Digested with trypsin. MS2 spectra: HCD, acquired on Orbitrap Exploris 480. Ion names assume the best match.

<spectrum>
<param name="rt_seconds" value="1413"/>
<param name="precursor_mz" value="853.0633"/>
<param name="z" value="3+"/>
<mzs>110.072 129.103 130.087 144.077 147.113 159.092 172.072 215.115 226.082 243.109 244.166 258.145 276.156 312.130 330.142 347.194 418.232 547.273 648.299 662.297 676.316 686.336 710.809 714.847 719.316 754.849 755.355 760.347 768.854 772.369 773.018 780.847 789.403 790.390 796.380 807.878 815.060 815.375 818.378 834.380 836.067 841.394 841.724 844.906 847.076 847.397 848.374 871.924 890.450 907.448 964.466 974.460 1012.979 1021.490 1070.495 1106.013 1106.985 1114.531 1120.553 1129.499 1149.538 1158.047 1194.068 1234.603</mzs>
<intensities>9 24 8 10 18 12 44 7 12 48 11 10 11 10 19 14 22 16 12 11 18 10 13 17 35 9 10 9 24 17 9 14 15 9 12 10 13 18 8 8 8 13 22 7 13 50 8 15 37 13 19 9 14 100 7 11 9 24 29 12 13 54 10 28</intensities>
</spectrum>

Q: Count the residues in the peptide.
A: Its length is 24 residues.

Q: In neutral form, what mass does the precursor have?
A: M = (m/z − 1.00728) × 3 = 2556.168 Da.

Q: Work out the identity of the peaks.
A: imm. H = 110.072; y1-H2O+ = 129.103; y1-NH3+ = 130.087; a2+ = 144.077; y1+ = 147.113; imm. W = 159.092; b2+ = 172.072; a3+ = 215.115; b3-NH3+ = 226.082; b3+ = 243.109; y2-H2O+ = 258.145; y2+ = 276.156; b4-H2O+ = 312.130; b4+ = 330.142; y3+ = 347.194; y4+ = 418.232; y5+ = 547.273; b13++ = 662.297; y6+ = 676.316; y12++ = 686.336; b14-NH3++ = 710.809; y13++ = 714.847; b14++ = 719.316; b15-NH3++ = 760.347; b15++ = 768.854; y21+++ = 772.369; y7+ = 789.403; y15++ = 807.878; b16++ = 834.380; prec-NH3+++ = 847.397; y16++ = 871.924; y8+ = 890.450; y17++ = 907.448; y18++ = 964.466; y19-NH3++ = 1012.979; y9+ = 1021.490; b20++ = 1070.495; b21++ = 1106.013; y20++ = 1114.531; y10+ = 1120.553; b11+ = 1129.499; y21-NH3++ = 1149.538; y21++ = 1158.047; y11+ = 1234.603

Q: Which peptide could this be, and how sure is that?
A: NGASWNNAKADGHNVMTIEEAAEK
Probability correct: 0.99
Other possibilities: -